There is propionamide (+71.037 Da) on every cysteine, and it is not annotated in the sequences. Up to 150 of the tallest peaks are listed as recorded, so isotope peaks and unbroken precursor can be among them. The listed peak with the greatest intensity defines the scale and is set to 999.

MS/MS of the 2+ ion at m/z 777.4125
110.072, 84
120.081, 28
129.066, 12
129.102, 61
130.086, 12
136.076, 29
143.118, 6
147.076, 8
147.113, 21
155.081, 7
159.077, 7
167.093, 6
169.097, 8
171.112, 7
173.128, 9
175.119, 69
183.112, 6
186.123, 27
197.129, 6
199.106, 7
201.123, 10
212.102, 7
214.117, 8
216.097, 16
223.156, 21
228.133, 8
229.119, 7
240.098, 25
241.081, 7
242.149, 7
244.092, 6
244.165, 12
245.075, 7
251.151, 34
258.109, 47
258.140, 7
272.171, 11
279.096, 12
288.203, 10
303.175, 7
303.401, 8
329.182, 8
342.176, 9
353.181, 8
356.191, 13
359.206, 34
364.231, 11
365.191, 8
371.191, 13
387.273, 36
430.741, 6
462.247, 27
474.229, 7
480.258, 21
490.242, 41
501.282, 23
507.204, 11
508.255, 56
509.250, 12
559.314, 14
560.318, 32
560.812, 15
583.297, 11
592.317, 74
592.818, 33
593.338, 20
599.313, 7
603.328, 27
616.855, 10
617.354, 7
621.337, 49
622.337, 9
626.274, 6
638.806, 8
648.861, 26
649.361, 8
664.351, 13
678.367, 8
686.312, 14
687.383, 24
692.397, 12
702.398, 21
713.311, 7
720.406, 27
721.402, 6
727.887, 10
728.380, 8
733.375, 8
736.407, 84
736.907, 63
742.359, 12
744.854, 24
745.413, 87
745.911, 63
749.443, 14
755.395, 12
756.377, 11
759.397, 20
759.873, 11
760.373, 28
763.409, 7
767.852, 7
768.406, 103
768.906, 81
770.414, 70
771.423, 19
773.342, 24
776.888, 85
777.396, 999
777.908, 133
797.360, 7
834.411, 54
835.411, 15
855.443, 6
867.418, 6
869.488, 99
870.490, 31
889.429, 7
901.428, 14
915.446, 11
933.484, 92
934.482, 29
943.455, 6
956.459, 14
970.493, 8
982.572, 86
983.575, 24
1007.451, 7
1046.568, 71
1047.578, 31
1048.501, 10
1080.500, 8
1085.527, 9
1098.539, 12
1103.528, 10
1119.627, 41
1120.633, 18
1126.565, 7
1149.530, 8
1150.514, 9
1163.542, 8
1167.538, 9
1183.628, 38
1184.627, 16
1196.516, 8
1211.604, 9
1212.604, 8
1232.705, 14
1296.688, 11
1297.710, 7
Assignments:
- 110.072: imm. H
- 175.119: y1
- 223.156: internal LH-CO
- 240.098: b2-H2O
- 241.081: b2-NH3
- 242.149: internal QL
- 251.151: internal LH
- 258.109: b2
- 288.203: y2
- 353.181: b3-H2O
- 371.191: b3
- 387.273: y3
- 480.258: a4
- 490.242: b4-H2O
- 508.255: b4
- 559.314: y5
- 560.318: y10-CH4SO^2
- 592.317: y10^2
- 592.818: y10^2+i
- 593.338: a5
- 603.328: b5-H2O
- 621.337: b5
- 622.337: b5+i
- 648.861: y11^2
- 649.361: y11^2+i
- 687.383: y6
- 702.398: b6-H2O
- 720.406: b6
- 745.413: p-CH4SO^2
- 745.911: p-CH4SO^2+i
- 768.406: p-H2O^2
- 768.906: p-H2O^2+i
- 770.414: y7-CH4SO
- 771.423: y7-CH4SO+i
- 834.411: y7
- 835.411: y7+i
- 869.488: y8-CH4SO
- 870.490: y8-CH4SO+i
- 933.484: y8
- 934.482: y8+i
- 982.572: y9-CH4SO
- 983.575: y9-CH4SO+i
- 1046.568: y9
- 1047.578: y9+i
- 1119.627: y10-CH4SO
- 1120.633: y10-CH4SO+i
- 1149.530: b10-H2O
- 1150.514: b10-NH3
- 1167.538: b10
- 1183.628: y10
- 1184.627: y10+i
- 1232.705: y11-CH4SO
Putative peptide: EQLHLVM(+15.99)QGDVIR (99%)
Calculated monoisotopic mass: 1552.8032 Da; Mass error: +4.7 ppm; Matched intensity: 44%; From protein: Myb-binding protein 1A (MYBBP1A, Q9BQG0); Protein positions: 319-331; Organism: Homo sapiens; Observed mass: 1552.810 Da

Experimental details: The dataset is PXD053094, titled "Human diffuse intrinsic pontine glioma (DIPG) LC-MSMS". Organism of origin: Homo sapiens. Experimental condition: material: anti-Flag immunoprecipitate from whole-cell lysate; extract: Flag affinity pull-down, SDS-PAGE gel bands. The proteins had been digested by trypsin. Which instrument and fragmentation? Q Exactive HF and HCD.